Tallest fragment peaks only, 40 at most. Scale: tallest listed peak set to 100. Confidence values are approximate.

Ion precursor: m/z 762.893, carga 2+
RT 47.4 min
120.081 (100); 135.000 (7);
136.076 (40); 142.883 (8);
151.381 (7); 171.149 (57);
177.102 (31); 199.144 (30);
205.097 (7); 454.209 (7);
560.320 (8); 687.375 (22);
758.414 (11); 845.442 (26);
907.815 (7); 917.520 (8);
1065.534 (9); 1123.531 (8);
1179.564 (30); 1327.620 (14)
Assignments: imm F 120.081; imm Y 136.076; a_2 171.149; int. FG-CO 177.102; b_2 199.144; int. FG 205.097; y_6 687.375; y_7 758.414; y_8 845.442; y_10 1065.534; y_12 1179.564
Best match: VVFGGGYSAQAEALR
P(correct): 0.90
Runners-up: none close
Molecular formula: C68H105N19O21
Calculated monoisotopic mass: 1523.7732 Da
Explained intensity: 83%
Backbone bonds with an ion: 6 of 14
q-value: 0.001
Precursor neutral mass: 1523.771 Da
Specificity: one end was not made by the enzyme
Residues whose order the peaks leave open: G6-Y7, Q10-R15

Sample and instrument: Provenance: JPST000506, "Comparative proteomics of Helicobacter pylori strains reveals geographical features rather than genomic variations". Recorded for this sample: organism: Helicobacter pylori. Protein digestion was performed with trypsin.